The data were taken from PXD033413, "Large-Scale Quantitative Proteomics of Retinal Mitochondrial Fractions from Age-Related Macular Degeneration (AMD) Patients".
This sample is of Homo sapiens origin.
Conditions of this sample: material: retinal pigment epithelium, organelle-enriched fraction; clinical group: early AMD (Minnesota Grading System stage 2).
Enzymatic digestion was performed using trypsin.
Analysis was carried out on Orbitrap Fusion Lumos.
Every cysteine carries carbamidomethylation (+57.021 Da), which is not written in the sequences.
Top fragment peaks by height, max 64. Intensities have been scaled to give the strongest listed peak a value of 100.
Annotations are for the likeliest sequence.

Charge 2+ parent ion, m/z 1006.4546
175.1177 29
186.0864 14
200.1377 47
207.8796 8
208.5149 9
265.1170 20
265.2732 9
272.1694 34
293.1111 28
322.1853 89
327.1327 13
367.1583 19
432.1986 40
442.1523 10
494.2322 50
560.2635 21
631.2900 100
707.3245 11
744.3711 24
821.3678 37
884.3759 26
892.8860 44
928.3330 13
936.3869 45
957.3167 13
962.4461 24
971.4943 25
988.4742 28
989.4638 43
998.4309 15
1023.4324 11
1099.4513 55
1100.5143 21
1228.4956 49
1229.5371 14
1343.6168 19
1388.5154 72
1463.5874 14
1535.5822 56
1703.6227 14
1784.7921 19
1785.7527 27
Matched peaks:
- y1 +R, 175.12
- y2 +F, 322.19
- y4 +GD, 494.23
- y5 +H, 631.29
- y6 +I, 744.37
- y8 +NL, 971.49
- y11 +NEE, 1343.62
- y15, 1784.79
- y15++, 892.89
- y15-NH3++, 884.38
- a2, 200.14
- internal PDND, 442.15
Top candidate: NLPDNDNEENLIHGDFR [firm]
Chemical formula: C84H126N26O32; Calculated monoisotopic mass: 2010.9031 Da; Mass error: -4.2 ppm; Matched intensity: 38%; Backbone bonds with an ion: 8 of 16; Protein's organism: Homo sapiens; Stretches of unproven order: N1-L2, P3-D6, N7-E9, N10-L11, G14-D15
Likely co-fragmented peptide: YEGQFCEYDNFQCPR/2 at m/z 1006.90, with y2 272.17, b2 293.11, y3 432.20, y5 707.32, y6 821.37, y7 936.39, y8 1099.45, y9 1228.50